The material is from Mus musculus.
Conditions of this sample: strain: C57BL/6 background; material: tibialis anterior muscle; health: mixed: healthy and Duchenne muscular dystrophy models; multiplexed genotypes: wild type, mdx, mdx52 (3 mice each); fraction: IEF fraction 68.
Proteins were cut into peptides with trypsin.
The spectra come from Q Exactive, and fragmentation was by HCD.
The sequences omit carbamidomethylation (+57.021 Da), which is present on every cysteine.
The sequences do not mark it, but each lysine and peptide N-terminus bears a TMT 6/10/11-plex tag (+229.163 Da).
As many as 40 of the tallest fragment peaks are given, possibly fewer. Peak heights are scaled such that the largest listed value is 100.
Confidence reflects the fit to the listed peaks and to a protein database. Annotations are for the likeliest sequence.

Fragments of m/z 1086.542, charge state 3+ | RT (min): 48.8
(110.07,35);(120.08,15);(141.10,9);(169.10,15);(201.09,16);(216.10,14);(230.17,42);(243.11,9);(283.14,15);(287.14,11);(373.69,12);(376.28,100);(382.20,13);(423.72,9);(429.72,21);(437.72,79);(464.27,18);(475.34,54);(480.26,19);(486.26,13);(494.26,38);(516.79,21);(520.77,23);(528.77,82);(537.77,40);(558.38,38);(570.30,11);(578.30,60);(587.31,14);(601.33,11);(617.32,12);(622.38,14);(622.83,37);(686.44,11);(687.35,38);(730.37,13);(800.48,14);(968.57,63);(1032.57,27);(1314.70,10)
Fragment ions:
110.07: imm(H)
120.08: imm(F)
216.10: internal SQ
230.17: cleaved tag
373.69: b4 2+
376.28: y1
437.72: b5 2+
464.27: b2
475.34: y2
494.26: b6 2+
516.79: y7 2+
528.77: b7-H2O 2+
537.77: b7 2+
578.30: b8-H2O 2+
587.31: b8 2+
617.32: b3
622.83: b9 2+
1032.57: y7
Potential peptides:
1) AYH(+15.99)EQLSVAE(+14.02)ITSSCFE(+14.02)PNSQMVK, low